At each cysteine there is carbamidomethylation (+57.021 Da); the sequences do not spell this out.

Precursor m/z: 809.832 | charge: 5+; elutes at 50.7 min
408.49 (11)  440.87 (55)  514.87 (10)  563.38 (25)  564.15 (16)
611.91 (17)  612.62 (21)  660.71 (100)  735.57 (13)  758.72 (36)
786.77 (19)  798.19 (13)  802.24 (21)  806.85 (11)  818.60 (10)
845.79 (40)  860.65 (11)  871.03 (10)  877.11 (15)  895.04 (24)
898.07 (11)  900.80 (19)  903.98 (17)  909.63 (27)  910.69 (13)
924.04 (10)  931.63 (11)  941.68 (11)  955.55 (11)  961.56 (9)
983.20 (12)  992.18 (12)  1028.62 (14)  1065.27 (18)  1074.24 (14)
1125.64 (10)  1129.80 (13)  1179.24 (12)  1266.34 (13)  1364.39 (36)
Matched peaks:
735.57 → y(6)
931.63 → y(8)
1028.62 → y(9)
514.87 → y(9)++
1125.64 → y(10)
563.38 → y(10)++
611.91 → y(11)++
660.71 → y(12)++
758.72 → y(14)++
802.24 → y(15)++
845.79 → y(16)++
961.56 → b(8)
1065.27 → b(19)++
909.63 → b(25)+++
1074.24 → y(20)-H2O++
Ranked matches:
- TQTYRPLTKSTSDNGTETFKVSSPVPPPPPVPPIRPR - strong, 90%
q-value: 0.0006
Protein's organism: Pogona vitticeps
Observed mass: 4044.124 Da
Residues whose order the peaks leave open: T1-T8, K9-F19, K20-V21, P24-V25, P30-V31, P32-R37

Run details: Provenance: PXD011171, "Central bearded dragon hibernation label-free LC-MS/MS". The sample was sourced from Pogona vitticeps. The sample was digested using trypsin. Spectra from Orbitrap Fusion Lumos. Fragment m/z values are accurate only to about 0.5.